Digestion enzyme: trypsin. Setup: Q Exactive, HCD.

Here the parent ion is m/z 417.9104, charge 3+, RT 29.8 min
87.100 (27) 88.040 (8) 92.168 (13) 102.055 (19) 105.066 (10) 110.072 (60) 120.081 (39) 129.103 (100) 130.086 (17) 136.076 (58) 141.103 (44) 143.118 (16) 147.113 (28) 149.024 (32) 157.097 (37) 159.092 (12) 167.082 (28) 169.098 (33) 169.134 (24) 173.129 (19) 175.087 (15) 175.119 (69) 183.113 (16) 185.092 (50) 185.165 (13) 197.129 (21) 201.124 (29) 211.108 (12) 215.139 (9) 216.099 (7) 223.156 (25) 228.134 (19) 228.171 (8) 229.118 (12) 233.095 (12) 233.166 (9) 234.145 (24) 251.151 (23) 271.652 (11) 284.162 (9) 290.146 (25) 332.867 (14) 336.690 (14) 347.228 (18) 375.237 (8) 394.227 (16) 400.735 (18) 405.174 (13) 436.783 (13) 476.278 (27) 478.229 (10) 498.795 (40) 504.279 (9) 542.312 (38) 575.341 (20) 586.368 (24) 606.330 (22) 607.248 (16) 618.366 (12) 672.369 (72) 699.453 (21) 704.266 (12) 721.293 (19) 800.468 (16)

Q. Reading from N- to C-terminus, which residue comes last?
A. Arginine (R).

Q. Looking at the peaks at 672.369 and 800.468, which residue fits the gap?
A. The interval measures 128.099 and matches lysine (K), residue mass 128.095.

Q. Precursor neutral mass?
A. Applying (m/z − 1.00728) × 3 yields 1250.709 Da.

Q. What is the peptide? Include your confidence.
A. APSPVKPASLER, probability 0.99

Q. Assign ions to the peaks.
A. 102.055: imm. E, 141.103: a2, 169.098: b2, 175.119: y1, 228.134: a3, 284.162: internal SPV, 332.867: y9^3+, 336.690: y6^2+, 394.227: y11^3+, 400.735: y7^2+, 498.795: y9^2+, 504.279: y4, 542.312: y10^2+, 672.369: y6, 800.468: y7